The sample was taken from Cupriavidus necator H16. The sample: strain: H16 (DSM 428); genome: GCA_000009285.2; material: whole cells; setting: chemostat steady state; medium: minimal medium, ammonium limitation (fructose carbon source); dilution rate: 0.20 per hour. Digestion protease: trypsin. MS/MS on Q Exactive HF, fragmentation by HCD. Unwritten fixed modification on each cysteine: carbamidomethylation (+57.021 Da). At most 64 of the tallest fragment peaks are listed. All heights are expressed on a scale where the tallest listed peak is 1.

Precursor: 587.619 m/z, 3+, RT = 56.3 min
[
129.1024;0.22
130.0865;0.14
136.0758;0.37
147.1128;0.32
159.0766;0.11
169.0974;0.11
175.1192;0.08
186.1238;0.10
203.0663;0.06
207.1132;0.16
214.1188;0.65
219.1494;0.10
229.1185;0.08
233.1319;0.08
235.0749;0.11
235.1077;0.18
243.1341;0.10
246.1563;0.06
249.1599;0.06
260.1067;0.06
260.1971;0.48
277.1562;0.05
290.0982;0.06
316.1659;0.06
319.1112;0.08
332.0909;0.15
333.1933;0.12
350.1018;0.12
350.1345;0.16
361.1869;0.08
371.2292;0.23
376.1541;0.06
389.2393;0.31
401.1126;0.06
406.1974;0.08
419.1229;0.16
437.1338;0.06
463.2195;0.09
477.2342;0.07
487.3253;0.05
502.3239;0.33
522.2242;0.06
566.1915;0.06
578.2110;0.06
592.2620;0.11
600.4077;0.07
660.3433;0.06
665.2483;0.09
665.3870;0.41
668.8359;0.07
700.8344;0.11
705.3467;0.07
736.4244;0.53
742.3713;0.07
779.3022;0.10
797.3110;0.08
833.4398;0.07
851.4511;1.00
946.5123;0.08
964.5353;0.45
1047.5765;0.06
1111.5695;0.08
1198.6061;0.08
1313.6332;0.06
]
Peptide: GGVFSN[Deamidated]SM[Oxidation]IDAYIELK
Probability: 98%
Molecular formula: C78H121N17O27S; Calculated mass: 1759.8339 Da; Explained intensity: 82%; Cleavages seen: 13 of 15; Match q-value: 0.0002; Source protein: Glutamine synthetase (glnA1, Q0K990); Taxon: Cupriavidus necator; Neutral mass: 1759.835 Da
Peak labels:
[
129.1024;0.22 y1-H2O
130.0865;0.14 y1-NH3
136.0758;0.37 Imm-Y
147.1128;0.32 y1
159.0766;0.11 unknown
169.0974;0.11 unknown
175.1192;0.08 unknown
186.1238;0.10 a3
203.0663;0.06 internal SN[Deamidated]
207.1132;0.16 internal FS-CO
214.1188;0.65 b3
219.1494;0.10 unknown
229.1185;0.08 internal ID
233.1319;0.08 unknown
235.0749;0.11 internal SM[Oxidation]
235.1077;0.18 internal FS
243.1341;0.10 internal IE
246.1563;0.06 unknown
249.1599;0.06 internal YI-CO
260.1067;0.06 unknown
260.1971;0.48 y2
277.1562;0.05 internal YI
290.0982;0.06 internal SN[Deamidated]S
316.1659;0.06 unknown
319.1112;0.08 unknown
332.0909;0.15 internal N[Deamidated]SM[Oxidation]-H2O
333.1933;0.12 y5++
350.1018;0.12 internal N[Deamidated]SM[Oxidation]
350.1345;0.16 internal FSN[Deamidated]
361.1869;0.08 b4
371.2292;0.23 y3-H2O
376.1541;0.06 internal M[Oxidation]ID
389.2393;0.31 y3
401.1126;0.06 unknown
406.1974;0.08 internal YIE
419.1229;0.16 unknown
437.1338;0.06 internal SN[Deamidated]SM[Oxidation]
463.2195;0.09 internal IDAY
477.2342;0.07 internal AYIE
487.3253;0.05 unknown
502.3239;0.33 y4
522.2242;0.06 unknown
566.1915;0.06 unknown
578.2110;0.06 unknown
592.2620;0.11 unknown
600.4077;0.07 unknown
660.3433;0.06 unknown
665.2483;0.09 unknown
665.3870;0.41 y5
668.8359;0.07 y12-CH4SO++
700.8344;0.11 y12++
705.3467;0.07 unknown
736.4244;0.53 y6
742.3713;0.07 unknown
779.3022;0.10 b8-H2O
797.3110;0.08 b8
833.4398;0.07 y7-H2O
851.4511;1.00 y7
946.5123;0.08 unknown
964.5353;0.45 y8
1047.5765;0.06 y9-CH4SO
1111.5695;0.08 y9
1198.6061;0.08 y10
1313.6332;0.06 y11
]